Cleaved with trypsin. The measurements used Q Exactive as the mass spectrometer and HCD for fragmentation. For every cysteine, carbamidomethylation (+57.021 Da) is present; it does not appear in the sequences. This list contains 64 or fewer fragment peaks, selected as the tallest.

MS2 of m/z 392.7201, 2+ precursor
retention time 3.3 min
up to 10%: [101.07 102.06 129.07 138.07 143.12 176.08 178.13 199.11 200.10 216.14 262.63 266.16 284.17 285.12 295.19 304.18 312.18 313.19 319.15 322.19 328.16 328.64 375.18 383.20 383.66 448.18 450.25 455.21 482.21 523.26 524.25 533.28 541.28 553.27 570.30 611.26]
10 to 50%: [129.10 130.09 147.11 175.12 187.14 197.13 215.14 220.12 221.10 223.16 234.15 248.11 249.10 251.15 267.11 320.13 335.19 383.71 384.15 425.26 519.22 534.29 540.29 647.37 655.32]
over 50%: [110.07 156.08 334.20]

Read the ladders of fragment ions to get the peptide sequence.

Taking the precursor at m/z 392.7201 with its charge of 2+, we get a neutral mass of 783.426 Da.

With water plus a proton (19.018) as the starting point, the y ladder from the C-terminus reads:
y1 147.11: +128.09 = K
y2 234.15: +87.04 = S
y3 335.19: +101.04 = T
y5 534.29: +199.10 = a gap that could be A + Q
y6 647.37: +113.08 = L/I
Gap from the last y ion to MH+: 137.06 = H

Starting from a proton (1.007), the b series reads from the N-terminus:
b2 251.15: +250.14 = a gap that could be H + L/I
b3 322.19: +71.04 = A
b4 450.25: +128.06 = Q
The gap from the last b ion to the whole peptide (MH+, less water) is 316.17, which corresponds to an unresolved gap

The peptide that matches is HIAQTSK, with a calculated mass of 783.424 Da. The ladders do not distinguish L from I.

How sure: 0.99
Fragment assignments: y1+ (147.11), y2+ (234.15), y3+ (335.19), y5+ (534.29), y6+ (647.37), b2+ (251.15), b3+ (322.19), b4+ (450.25), y1-H2O+ (129.10), y1-NH3+ (130.09), y2-H2O+ (216.14), b3-H2O+ (304.18), b5-H2O+ (533.28), a2+ (223.16), precursor-H2O++ (383.71), int IAQ (313.19), imm Q (101.07), imm H (110.07)